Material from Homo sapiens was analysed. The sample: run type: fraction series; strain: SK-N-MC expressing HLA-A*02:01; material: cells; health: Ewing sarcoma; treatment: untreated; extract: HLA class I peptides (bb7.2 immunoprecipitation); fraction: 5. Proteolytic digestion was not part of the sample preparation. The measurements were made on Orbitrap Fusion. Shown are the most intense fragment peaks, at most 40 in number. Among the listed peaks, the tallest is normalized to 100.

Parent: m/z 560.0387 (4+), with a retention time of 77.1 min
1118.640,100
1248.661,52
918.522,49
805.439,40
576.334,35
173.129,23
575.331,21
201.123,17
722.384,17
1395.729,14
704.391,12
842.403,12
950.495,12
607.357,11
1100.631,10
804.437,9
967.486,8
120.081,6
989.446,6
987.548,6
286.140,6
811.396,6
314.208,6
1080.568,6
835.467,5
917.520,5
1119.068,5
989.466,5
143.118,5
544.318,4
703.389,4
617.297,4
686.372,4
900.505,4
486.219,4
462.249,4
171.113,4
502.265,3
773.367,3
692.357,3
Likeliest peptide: M(ox)LLDAGPQFPAIGVGSFARHH
How sure: 90%
Competing matches: none in contention
Elemental formula: C101H153N29O27S; Precursor mass error: +2.0 ppm; Explained intensity: 22%; Protein's organism: Homo sapiens; Residues whose order the peaks leave open: M1-G6, P7-Q8, P10-A11, G13-V14, G15-H21
Annotation: {"y12": 1248.661, "y13": 1395.729, "b8": 842.403, "y9": 967.486, "imm. F": 120.081, "y7": 811.396, "y10": 1080.568, "precursor++": 1119.068, "b6": 617.297, "internal-SFAR": 462.249, "y4-H2O": 502.265}
Probably mixed in: GLDIDGIYRV, charge 2, m/z 560.80; its peaks: b2 171.113, b3 286.140, y5 607.357, y6 722.384, y7 835.467, y8 950.495